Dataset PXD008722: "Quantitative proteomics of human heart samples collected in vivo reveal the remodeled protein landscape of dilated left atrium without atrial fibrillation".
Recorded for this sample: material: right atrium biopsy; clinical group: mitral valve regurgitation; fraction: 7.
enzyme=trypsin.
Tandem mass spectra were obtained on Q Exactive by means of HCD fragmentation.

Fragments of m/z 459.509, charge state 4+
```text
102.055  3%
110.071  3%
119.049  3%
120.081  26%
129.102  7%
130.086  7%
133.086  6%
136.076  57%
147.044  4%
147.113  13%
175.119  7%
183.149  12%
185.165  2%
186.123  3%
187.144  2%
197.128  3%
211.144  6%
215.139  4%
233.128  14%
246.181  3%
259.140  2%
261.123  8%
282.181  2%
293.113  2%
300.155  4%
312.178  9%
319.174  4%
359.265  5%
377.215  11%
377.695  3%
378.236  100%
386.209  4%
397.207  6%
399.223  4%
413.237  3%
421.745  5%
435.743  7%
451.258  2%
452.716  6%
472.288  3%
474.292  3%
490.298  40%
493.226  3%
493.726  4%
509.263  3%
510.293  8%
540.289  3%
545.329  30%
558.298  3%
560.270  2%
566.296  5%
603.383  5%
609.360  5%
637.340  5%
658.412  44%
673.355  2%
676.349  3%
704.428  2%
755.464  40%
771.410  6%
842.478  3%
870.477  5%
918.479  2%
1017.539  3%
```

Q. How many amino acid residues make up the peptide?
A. Residue count: 16.

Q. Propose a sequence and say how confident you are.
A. RKGTDVNVFNTILTTR, probability 0.99

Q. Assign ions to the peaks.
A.
immonium F	120.08
y1	175.12
y2-NH3	259.14
y3	377.22
b7-NH3^2	377.70
b7^2	386.21
b8^2	435.74
y4-H2O	472.29
y4	490.30
b5-H2O	540.29
b5	558.30
b10^2	566.30
y5	603.38
y6	704.43
b7	771.41
a8	842.48
b8	870.48
b9	1017.54

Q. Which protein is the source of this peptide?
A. Annexin A1 (ANXA1, P04083), residues 213 to 228.

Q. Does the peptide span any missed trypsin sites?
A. Number missed: 2, directly after R1 and K2.

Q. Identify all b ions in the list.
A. b5, b7, b8, b9 and b10.

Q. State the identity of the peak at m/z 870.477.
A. The ion b8 accounts for m/z 870.477: the first 8 residues (RKGTDVNV), charge 1+.